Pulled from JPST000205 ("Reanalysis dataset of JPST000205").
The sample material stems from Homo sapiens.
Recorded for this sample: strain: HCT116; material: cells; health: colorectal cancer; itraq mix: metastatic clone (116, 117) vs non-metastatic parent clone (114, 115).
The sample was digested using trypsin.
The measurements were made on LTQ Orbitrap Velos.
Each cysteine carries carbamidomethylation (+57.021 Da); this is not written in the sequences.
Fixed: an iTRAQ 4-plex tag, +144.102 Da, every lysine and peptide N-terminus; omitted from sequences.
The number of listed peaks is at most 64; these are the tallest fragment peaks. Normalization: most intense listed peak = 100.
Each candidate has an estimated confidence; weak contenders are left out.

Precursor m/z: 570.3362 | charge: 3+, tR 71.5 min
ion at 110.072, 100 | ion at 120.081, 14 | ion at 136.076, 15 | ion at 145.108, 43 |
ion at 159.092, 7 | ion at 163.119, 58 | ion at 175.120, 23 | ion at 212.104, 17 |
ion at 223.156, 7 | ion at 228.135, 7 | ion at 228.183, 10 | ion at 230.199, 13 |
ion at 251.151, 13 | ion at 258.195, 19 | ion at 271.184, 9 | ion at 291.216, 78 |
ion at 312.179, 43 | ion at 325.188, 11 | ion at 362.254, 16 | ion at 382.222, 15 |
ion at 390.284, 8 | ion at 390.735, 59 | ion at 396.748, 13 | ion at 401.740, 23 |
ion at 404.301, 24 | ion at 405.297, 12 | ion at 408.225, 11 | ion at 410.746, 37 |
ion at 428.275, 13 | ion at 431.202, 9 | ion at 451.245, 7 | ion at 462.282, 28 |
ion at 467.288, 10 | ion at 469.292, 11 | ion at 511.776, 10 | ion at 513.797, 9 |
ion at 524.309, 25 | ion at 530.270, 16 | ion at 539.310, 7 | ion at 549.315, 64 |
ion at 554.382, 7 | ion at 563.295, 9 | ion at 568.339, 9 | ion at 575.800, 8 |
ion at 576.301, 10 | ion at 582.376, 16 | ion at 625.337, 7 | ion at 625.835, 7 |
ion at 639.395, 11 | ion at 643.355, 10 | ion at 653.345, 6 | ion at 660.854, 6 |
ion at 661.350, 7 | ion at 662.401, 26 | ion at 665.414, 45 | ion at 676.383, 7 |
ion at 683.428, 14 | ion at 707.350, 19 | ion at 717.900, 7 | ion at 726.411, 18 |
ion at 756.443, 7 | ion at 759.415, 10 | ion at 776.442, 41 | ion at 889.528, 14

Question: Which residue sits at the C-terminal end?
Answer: Lysine (K)

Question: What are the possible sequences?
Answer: LPNLTHLNLSGNK
How sure: confident

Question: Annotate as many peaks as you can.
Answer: immonium H (110.072); y1 (291.216); y4 (549.315); b5-H2O (665.414); y6 (776.442); b6²⁺ (410.746); y3 (462.282); y5 (662.401); b8²⁺ (524.309); b6-H2O²⁺ (401.740); b1 (258.195); y12²⁺ (726.411); internal-PN (212.104); b4 (582.376); b5 (683.428); y7 (889.528); internal-HL (251.151); a1 (230.199); internal-PNL (325.188); b3 (469.292); y6-NH3 (759.415); b7²⁺ (467.288); internal-PNLTH (563.295); y8²⁺ (513.797); y12-NH3²⁺ (717.900); internal-PNLTHL (676.383); internal-NL (228.135); a4 (554.382); internal-HL-CO (223.156)